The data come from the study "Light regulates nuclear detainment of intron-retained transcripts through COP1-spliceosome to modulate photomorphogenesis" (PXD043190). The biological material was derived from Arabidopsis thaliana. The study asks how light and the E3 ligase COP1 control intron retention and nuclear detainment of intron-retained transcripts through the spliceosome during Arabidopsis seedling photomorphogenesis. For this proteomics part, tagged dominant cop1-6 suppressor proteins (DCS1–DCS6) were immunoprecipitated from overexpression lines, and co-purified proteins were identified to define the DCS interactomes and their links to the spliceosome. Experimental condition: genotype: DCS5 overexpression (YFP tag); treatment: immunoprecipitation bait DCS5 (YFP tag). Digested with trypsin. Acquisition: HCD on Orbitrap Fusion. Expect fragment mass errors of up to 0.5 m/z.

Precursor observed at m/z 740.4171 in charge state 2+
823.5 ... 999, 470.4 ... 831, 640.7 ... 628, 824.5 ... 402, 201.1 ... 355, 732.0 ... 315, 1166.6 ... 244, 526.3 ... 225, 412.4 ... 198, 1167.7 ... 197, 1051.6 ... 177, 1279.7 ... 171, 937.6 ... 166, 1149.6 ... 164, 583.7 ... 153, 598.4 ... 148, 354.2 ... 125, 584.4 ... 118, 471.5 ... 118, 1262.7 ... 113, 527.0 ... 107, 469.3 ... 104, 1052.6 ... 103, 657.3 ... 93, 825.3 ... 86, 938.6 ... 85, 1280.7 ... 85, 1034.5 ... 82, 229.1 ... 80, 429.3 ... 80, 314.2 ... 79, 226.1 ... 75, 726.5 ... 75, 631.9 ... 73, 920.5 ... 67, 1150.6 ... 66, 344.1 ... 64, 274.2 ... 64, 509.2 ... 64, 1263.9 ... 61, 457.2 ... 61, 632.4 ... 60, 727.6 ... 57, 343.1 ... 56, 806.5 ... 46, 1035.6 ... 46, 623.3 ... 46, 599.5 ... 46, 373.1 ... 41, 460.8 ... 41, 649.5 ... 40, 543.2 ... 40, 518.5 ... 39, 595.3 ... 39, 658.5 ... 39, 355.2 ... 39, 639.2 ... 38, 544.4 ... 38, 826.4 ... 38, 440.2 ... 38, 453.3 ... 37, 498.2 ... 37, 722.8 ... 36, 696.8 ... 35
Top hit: SILDNNPQKPVVR, probability 0.99
Molecular formula: C64H110N20O20
Error: -0.6 ppm
Bond coverage: 11 of 12
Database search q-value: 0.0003
Observed mass: 1478.820 Da
Termini: one end was not made by the enzyme
Order not shown by the fragments: V12-R13
What each peak is: y2 at 274.2, y3 at 373.1, y4 at 470.4, y5 at 598.4, y6 at 726.5, y7 at 823.5, y7^2 at 412.4, y8 at 937.6, y8^2 at 469.3, y9 at 1051.6, y10 at 1166.6, y10^2 at 583.7, y11 at 1279.7, y11^2 at 640.7, y12^2 at 696.8, b2 at 201.1, b3 at 314.2, b4 at 429.3, b5 at 543.2, b6 at 657.3, y4-NH3 at 453.3, y7-NH3 at 806.5, y8-NH3 at 920.5, y9-NH3 at 1034.5, y10-NH3 at 1149.6, y11-NH3 at 1262.7, b5-NH3 or y9^2 at 526.3, y4 iso1 at 471.5, y5 iso1 at 599.5, y7 iso1 at 824.5, y8 iso1 at 938.6, y9-NH3 iso1 at 1035.6, y9 iso1 at 1052.6, y10-NH3 iso1 at 1150.6, y10 iso1 at 1167.7, y11-NH3 iso1 at 1263.9, y11 iso1 at 1280.7